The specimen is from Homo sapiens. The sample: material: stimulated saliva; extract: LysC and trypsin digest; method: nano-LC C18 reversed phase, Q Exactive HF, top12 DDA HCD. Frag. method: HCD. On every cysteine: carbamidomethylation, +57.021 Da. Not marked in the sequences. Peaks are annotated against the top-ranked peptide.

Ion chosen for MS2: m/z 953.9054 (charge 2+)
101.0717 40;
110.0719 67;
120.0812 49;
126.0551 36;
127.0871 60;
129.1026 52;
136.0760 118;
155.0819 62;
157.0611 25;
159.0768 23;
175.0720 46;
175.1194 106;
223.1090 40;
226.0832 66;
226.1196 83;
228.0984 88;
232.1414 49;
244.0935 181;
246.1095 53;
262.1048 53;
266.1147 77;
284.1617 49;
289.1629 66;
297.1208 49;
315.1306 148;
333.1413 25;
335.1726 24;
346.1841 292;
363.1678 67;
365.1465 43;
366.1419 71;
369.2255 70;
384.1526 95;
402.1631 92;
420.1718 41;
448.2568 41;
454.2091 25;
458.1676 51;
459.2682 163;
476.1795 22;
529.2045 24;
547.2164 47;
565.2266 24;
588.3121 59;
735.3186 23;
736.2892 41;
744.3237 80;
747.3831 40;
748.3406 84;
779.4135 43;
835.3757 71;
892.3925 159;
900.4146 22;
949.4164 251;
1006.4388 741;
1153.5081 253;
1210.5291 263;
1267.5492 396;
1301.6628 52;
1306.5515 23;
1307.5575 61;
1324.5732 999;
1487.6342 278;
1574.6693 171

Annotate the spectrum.
175.1194 y1
232.1414 y2
289.1629 y3
346.1841 y4
459.2682 y5
588.3121 y6
748.3406 y7
835.3757 y8
892.3925 y9
949.4164 y10
1006.4388 y11
1153.5081 y12
1210.5291 y13
1267.5492 y14
1324.5732 y15
1487.6342 y16
744.3237 y16++
1574.6693 y17
175.0720 b2
262.1048 b3
333.1413 b4
420.1718 b5
1306.5515 y15-H2O
1307.5575 y15-NH3
735.3186 y16-H2O++
157.0611 b2-H2O
244.0935 b3-H2O
315.1306 b4-H2O
402.1631 b5-H2O
565.2266 b6-H2O
736.2892 b9-H2O
159.0768 int. SA
228.0984 int. SSA-H2O
246.1095 int. SSA
365.1465 int. SYGG
120.0812 immonium F
136.0760 immonium Y

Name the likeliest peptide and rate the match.
SSSASYGGGFGGGSCQ(+0.98)LGGGR
Certainty: 0.99
Not ruled out: none in contention

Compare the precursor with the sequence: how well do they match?
The theoretical value, m/z 953.9029, yields a relative error of +2.7 ppm.

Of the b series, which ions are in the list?
b2, b3, b4 and b5.